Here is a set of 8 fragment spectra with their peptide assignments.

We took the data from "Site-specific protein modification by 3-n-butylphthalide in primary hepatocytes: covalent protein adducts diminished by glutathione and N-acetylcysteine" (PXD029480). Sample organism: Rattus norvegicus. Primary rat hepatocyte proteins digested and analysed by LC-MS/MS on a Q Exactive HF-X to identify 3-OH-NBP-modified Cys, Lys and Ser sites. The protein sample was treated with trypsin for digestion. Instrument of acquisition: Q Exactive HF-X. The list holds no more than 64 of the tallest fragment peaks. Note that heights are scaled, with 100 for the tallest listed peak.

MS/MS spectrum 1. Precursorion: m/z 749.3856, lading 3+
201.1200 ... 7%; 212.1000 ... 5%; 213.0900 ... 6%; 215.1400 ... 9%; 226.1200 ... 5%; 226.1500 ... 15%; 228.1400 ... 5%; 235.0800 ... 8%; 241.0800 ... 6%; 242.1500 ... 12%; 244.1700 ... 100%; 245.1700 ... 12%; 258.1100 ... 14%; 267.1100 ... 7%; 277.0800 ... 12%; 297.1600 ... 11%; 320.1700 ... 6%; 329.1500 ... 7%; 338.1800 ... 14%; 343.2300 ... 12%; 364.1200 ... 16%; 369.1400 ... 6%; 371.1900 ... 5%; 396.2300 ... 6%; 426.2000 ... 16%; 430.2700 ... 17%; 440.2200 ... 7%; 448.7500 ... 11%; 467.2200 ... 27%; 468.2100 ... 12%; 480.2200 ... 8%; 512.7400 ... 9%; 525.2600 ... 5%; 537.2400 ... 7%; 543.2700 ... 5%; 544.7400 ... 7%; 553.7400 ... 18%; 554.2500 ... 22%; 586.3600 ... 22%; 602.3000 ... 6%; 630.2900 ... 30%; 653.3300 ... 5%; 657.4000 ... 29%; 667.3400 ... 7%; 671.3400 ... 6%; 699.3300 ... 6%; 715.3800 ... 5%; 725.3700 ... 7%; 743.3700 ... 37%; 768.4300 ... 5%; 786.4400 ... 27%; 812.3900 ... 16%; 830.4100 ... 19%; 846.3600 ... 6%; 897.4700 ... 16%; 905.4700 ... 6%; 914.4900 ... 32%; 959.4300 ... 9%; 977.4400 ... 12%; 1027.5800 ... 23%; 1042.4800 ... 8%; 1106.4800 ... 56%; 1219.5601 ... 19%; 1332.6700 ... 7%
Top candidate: SLHEYLSM(ox)ELLQEAGVSVPK (confident)
Labelled peaks:
* 201.1200 = b2
* 242.1500 = int(LQ)
* 244.1700 = y2
* 258.1100 = int(QE)
* 267.1100 = int(HE)
* 320.1700 = b3-H2O
* 338.1800 = b3
* 343.2300 = y3
* 364.1200 = int(SM(ox)E)
* 371.1900 = int(LQE)
* 430.2700 = y4
* 448.7500 = y9-H2O++
* 467.2200 = b4
* 480.2200 = b8-H2O++
* 544.7400 = b9-H2O++
* 553.7400 = b9++
* 586.3600 = y6
* 630.2900 = b5
* 657.4000 = y7
* 715.3800 = a6
* 725.3700 = b6-H2O
* 743.3700 = b6
* 768.4300 = y8-H2O
* 786.4400 = y8
* 812.3900 = b7-H2O
* 830.4100 = b7
* 897.4700 = y9-NH3
* 914.4900 = y9
* 959.4300 = b8-H2O
* 977.4400 = b8
* 1027.5800 = y10
* 1042.4800 = b9-CH4SO
* 1106.4800 = b9
* 1219.5601 = b10
* 1332.6700 = b11

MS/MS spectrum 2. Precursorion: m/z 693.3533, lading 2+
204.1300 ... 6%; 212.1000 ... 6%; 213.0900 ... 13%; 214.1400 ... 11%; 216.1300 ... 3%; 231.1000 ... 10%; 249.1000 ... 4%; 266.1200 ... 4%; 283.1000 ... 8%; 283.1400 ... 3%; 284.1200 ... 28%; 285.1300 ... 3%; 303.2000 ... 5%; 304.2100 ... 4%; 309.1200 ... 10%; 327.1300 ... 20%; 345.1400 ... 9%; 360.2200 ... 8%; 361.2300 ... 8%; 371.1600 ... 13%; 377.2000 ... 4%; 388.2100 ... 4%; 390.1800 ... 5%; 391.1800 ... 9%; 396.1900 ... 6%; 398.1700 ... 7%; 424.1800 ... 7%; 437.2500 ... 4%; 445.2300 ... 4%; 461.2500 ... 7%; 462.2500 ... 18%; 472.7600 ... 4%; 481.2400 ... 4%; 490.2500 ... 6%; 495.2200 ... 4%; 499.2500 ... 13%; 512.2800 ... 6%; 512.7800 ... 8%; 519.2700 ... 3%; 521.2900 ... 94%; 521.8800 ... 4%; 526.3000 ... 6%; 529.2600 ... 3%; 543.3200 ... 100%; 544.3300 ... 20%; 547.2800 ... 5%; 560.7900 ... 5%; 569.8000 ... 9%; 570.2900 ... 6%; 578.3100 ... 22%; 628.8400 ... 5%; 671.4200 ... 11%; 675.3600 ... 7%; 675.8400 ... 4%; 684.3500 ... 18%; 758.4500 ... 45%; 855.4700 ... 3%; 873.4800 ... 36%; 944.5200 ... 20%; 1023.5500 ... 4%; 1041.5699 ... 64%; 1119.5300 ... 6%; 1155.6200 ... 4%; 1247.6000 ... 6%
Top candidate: ETNPADSKPGTIR (confident)
Labelled peaks:
* 213.0900 = b2-H2O
* 231.1000 = b2
* 283.1400 = int(NPA)
* 327.1300 = b3-H2O
* 345.1400 = b3
* 398.1700 = int(NPAD)
* 424.1800 = b4-H2O
* 437.2500 = y8++
* 472.7600 = y9++
* 495.2200 = b5-H2O
* 499.2500 = int(PADSK)
* 512.2800 = y10-H2O++
* 512.7800 = y10-NH3++
* 521.2900 = y10++
* 526.3000 = y5-NH3
* 543.3200 = y5
* 569.8000 = y11-NH3++
* 578.3100 = y11++
* 628.8400 = y12++
* 671.4200 = y6
* 684.3500 = precursor-H2O++
* 758.4500 = y7
* 855.4700 = y8-H2O
* 873.4800 = y8
* 944.5200 = y9
* 1023.5500 = y10-H2O
* 1041.5699 = y10
* 1155.6200 = y11

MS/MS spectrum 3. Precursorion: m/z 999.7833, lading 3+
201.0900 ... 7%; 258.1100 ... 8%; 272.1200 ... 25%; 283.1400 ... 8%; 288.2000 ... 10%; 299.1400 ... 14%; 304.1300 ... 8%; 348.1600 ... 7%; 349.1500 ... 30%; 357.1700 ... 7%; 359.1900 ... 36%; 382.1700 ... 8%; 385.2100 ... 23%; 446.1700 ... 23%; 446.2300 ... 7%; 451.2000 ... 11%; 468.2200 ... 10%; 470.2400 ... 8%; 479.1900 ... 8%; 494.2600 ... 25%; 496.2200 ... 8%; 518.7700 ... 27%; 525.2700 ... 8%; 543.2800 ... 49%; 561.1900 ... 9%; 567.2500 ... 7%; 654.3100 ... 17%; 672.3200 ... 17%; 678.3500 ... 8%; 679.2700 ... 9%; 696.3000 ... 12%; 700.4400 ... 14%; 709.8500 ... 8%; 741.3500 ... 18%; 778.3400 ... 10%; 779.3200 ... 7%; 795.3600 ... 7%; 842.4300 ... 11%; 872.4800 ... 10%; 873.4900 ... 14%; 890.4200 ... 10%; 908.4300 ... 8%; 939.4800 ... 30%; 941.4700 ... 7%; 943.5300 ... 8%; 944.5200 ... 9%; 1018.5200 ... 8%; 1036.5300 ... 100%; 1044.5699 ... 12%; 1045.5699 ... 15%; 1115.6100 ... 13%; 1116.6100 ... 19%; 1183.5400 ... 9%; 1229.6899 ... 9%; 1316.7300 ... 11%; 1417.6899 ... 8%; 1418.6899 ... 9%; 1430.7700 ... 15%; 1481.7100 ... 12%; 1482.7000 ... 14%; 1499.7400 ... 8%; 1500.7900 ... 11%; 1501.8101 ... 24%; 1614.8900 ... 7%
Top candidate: ANYFAEVEQMAFDPSNM(ox)PPGIEPSPDK (probable) or ANYFAEVEQMAFDP(ox)SNMPPGIEPSPDK (unlikely)
The peaks do not settle the modification site.
Labelled peaks (first sequence):
* 258.1100 = int(EQ)
* 349.1500 = b3
* 359.1900 = y3
* 446.1700 = int(PSNM(ox))
* 446.2300 = y4
* 470.2400 = y9++
* 479.1900 = b4-NH3
* 494.2600 = int(PPGIE)
* 496.2200 = b4
* 518.7700 = y10++
* 525.2700 = y5-H2O
* 543.2800 = y5
* 567.2500 = b5
* 654.3100 = y6-H2O
* 672.3200 = y6
* 679.2700 = b6-NH3
* 696.3000 = b6
* 741.3500 = y14++
* 778.3400 = b7-NH3
* 795.3600 = b7
* 842.4300 = y8
* 939.4800 = y9
* 1018.5200 = y10-H2O
* 1036.5300 = y10
* 1417.6899 = y14-CH4SO
* 1418.6899 = y14-CH4SO M+1
* 1481.7100 = y14

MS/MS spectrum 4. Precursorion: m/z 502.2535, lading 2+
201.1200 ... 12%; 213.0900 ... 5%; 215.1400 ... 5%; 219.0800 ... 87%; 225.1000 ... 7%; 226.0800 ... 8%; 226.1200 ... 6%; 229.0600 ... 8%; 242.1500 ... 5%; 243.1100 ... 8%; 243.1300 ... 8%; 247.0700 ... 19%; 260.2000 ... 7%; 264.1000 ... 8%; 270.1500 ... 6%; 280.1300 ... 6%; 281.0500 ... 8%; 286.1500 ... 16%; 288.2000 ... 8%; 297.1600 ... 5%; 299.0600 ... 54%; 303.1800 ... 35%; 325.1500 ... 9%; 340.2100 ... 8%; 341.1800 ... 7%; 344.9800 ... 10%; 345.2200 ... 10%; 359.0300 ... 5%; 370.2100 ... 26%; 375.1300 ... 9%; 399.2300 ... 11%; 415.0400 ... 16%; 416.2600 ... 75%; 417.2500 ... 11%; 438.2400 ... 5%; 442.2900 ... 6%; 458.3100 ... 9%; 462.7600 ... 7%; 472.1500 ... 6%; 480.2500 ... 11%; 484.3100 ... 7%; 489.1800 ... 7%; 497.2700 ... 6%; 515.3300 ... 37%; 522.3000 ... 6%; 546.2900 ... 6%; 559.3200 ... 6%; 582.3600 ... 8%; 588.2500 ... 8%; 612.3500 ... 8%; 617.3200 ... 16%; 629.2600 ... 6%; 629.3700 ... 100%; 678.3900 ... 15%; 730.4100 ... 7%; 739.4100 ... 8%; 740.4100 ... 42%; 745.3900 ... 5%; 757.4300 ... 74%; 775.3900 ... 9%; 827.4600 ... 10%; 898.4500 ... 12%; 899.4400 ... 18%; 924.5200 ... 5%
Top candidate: DMQNVLQR (confident)
Labelled peaks:
* 219.0800 = a2
* 229.0600 = b2-H2O
* 242.1500 = int(LQ)
* 243.1100 = int(QN)
* 247.0700 = b2
* 286.1500 = y2-NH3
* 303.1800 = y2
* 375.1300 = b3
* 399.2300 = y3-NH3
* 416.2600 = y3
* 472.1500 = b4-NH3
* 489.1800 = b4
* 515.3300 = y4
* 588.2500 = b5
* 612.3500 = y5-NH3
* 629.3700 = y5
* 740.4100 = y6-NH3
* 757.4300 = y6

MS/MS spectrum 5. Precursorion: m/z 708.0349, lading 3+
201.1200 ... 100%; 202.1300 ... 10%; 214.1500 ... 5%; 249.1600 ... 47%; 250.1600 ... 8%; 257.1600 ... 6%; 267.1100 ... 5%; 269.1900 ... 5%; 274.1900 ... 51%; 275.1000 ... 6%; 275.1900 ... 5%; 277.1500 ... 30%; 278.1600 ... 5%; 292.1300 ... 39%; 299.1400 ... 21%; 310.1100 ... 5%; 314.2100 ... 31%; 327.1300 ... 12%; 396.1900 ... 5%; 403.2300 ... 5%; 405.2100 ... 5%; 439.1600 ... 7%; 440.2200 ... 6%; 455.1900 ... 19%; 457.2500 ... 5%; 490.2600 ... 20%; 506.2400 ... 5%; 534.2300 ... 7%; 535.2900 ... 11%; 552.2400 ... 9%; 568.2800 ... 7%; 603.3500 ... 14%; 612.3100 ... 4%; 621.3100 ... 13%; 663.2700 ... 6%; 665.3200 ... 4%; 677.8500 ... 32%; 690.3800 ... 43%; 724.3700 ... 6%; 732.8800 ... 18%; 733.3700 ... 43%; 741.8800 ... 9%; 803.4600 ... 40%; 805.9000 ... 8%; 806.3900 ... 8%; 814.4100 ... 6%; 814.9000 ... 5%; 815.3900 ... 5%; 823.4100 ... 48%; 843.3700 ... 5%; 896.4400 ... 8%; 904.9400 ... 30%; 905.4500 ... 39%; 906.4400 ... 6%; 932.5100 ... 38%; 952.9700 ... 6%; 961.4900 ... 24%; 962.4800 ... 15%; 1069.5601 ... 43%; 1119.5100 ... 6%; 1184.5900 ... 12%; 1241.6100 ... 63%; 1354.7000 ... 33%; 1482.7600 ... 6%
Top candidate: SILYYQLGDHELSLSEVR (confident)
Labelled peaks:
* 201.1200 = b2
* 257.1600 = y2-NH3
* 267.1100 = int(HE)
* 274.1900 = y2
* 292.1300 = int(YQ)
* 314.2100 = b3
* 403.2300 = y3
* 405.2100 = int(YQL)
* 439.1600 = int(GDHE)
* 440.2200 = int(LYY)
* 455.1900 = int(YYQ)
* 490.2600 = y4
* 535.2900 = y9++
* 568.2800 = int(LYYQ)
* 603.3500 = y5
* 612.3100 = y11-H2O++
* 621.3100 = y11++
* 677.8500 = y12++
* 690.3800 = y6
* 732.8800 = y13-H2O++
* 733.3700 = y13-NH3++
* 741.8800 = y13++
* 803.4600 = y7
* 814.4100 = y14-H2O++
* 814.9000 = y14-NH3++
* 823.4100 = y14++
* 896.4400 = y15-NH3++
* 904.9400 = y15++
* 932.5100 = y8
* 952.9700 = y16-NH3++
* 961.4900 = y16++
* 1069.5601 = y9
* 1184.5900 = y10
* 1241.6100 = y11
* 1354.7000 = y12
* 1482.7600 = y13

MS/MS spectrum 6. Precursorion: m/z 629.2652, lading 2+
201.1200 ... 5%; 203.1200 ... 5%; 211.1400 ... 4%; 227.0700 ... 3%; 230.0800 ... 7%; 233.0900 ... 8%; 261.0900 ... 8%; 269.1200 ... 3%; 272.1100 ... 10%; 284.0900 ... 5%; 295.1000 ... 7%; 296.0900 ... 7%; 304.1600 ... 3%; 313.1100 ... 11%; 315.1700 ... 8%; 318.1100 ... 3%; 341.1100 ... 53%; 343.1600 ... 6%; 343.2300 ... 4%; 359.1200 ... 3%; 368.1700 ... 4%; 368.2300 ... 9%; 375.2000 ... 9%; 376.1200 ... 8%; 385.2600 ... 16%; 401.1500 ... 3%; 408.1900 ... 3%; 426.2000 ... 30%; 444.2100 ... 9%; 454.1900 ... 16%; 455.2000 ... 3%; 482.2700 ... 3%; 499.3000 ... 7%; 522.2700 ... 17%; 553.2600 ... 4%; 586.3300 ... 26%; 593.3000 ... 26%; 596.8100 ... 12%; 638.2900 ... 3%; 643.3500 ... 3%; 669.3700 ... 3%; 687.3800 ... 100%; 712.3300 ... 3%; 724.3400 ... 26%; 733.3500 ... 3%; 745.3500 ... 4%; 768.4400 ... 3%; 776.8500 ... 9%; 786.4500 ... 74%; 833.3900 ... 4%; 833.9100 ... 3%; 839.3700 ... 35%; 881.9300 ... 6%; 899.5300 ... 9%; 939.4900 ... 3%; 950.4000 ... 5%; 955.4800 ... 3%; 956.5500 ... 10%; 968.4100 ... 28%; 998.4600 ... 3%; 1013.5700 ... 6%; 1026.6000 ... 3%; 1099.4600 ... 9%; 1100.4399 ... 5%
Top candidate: GTMEDMAFAER (confident)
Labelled peaks:
* 272.1100 = b3-H2O
* 304.1600 = y2
* 318.1100 = int(DMA)
* 375.2000 = y3
* 401.1500 = b4-H2O
* 522.2700 = y4
* 593.3000 = y5
* 724.3400 = y6
* 839.3700 = y7
* 950.4000 = y8-H2O
* 968.4100 = y8
* 1099.4600 = y9

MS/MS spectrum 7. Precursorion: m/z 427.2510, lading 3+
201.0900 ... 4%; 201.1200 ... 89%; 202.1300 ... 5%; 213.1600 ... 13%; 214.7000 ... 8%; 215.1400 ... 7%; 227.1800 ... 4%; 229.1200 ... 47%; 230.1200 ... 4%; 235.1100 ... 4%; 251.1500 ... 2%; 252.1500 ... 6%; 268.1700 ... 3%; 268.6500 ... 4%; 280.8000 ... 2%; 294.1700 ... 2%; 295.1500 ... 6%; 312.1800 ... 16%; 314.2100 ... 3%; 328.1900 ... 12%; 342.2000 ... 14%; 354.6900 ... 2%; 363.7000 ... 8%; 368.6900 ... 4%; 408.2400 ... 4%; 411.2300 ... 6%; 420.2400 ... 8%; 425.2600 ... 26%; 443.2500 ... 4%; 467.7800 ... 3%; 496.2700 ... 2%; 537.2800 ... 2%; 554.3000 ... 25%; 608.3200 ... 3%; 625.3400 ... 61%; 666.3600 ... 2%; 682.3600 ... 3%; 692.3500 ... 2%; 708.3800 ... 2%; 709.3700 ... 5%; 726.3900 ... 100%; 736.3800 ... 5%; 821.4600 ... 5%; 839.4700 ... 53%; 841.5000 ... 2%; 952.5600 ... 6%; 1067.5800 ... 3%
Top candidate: VLDILTAELHR (confident)
Labelled peaks:
* 213.1600 = b2
* 215.1400 = int(LT)
* 229.1200 = int(LD)
* 251.1500 = int(LH)
* 268.6500 = y4-H2O++
* 294.1700 = y2-H2O
* 295.1500 = y2-NH3
* 312.1800 = y2
* 328.1900 = b3
* 342.2000 = int(LDI)
* 354.6900 = y6-H2O++
* 363.7000 = y6++
* 408.2400 = y3-NH3
* 411.2300 = y7-H2O++
* 420.2400 = y7++
* 425.2600 = y3
* 443.2500 = int(DILT)
* 467.7800 = y8-H2O++
* 537.2800 = y4-NH3
* 554.3000 = y4
* 608.3200 = y5-NH3
* 625.3400 = y5
* 708.3800 = y6-H2O
* 709.3700 = y6-NH3
* 726.3900 = y6
* 821.4600 = y7-H2O
* 839.4700 = y7
* 952.5600 = y8
* 1067.5800 = y9

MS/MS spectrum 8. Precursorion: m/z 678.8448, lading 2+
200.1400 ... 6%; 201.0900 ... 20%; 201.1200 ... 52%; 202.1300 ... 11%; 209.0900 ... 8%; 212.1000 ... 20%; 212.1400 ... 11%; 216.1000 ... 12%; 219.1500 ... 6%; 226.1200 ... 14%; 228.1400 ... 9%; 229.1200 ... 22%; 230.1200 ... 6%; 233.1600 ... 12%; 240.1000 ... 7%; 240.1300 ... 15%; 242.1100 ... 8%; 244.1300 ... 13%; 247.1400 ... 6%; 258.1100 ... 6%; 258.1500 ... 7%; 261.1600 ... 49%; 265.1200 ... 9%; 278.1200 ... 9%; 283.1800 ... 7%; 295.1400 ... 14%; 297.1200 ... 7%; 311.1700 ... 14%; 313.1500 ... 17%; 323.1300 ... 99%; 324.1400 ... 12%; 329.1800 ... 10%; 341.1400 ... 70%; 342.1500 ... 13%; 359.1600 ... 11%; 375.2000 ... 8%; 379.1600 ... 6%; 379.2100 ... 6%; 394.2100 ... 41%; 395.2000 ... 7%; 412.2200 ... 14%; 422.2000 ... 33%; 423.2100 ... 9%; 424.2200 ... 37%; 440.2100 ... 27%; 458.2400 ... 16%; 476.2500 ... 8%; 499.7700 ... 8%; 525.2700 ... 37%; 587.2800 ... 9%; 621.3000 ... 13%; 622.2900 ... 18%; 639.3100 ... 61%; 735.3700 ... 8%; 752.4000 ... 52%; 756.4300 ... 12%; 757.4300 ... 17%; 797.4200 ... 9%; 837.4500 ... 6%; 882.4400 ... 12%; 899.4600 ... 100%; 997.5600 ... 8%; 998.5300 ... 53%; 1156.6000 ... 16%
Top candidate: EAGTVFINTYNK (confident)
Labelled peaks:
* 201.0900 = b2
* 216.1000 = int(NT)
* 240.1000 = b3-H2O
* 244.1300 = y2-NH3
* 258.1100 = b3
* 261.1600 = y2
* 265.1200 = int(TY)
* 341.1400 = b4-H2O
* 359.1600 = b4
* 379.1600 = int(NTY)
* 424.2200 = y3
* 440.2100 = b5-H2O
* 476.2500 = int(FINT)
* 499.7700 = y8++
* 525.2700 = y4
* 587.2800 = b6-H2O
* 621.3000 = y5-H2O
* 622.2900 = y5-NH3
* 639.3100 = y5
* 735.3700 = y6-NH3
* 752.4000 = y6
* 882.4400 = y7-NH3
* 899.4600 = y7
* 998.5300 = y8
* 1156.6000 = y10